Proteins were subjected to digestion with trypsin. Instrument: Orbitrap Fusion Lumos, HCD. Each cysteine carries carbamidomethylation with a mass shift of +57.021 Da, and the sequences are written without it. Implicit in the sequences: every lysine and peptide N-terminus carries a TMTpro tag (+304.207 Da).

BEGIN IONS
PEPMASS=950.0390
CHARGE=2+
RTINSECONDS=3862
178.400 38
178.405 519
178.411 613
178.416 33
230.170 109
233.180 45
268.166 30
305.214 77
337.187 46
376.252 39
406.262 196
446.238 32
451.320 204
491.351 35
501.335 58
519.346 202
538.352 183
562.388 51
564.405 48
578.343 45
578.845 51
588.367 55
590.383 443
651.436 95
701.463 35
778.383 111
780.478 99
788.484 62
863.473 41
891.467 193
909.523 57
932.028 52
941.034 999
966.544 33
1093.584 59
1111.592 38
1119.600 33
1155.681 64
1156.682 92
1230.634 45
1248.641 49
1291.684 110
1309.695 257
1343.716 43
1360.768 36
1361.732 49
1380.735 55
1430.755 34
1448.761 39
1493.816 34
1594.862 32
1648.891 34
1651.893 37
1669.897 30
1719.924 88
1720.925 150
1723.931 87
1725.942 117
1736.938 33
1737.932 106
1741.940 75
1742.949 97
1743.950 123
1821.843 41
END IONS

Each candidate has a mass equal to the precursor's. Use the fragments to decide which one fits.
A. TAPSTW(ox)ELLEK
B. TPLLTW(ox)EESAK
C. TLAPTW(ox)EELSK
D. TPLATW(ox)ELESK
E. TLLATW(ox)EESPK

Option C, TLAPTW(ox)EELSK.

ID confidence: 90%
Annotation: 305.214 intact tag; 406.262 b(1)+; 451.320 y(1)+; 491.351 a(2)+; 501.335 b(2)-H2O+; 519.346 b(2)+; 538.352 y(2)+; 562.388 a(3)+; 590.383 b(3)+; 651.436 y(3)+; 780.478 y(4)+; 788.484 b(5)+; 909.523 y(5)+; 941.034 precursor-H2O++; 1093.584 y(6)-H2O+; 1111.592 y(6)+; 1119.600 b(7)+; 1230.634 b(8)-H2O+; 1248.641 b(8)+; 1291.684 y(8)-H2O+; 1309.695 y(8)+; 1343.716 b(9)-H2O+; 1361.732 b(9)+; 1380.735 y(9)+; 1430.755 b(10)-H2O+; 1448.761 b(10)+; 1493.816 y(10)+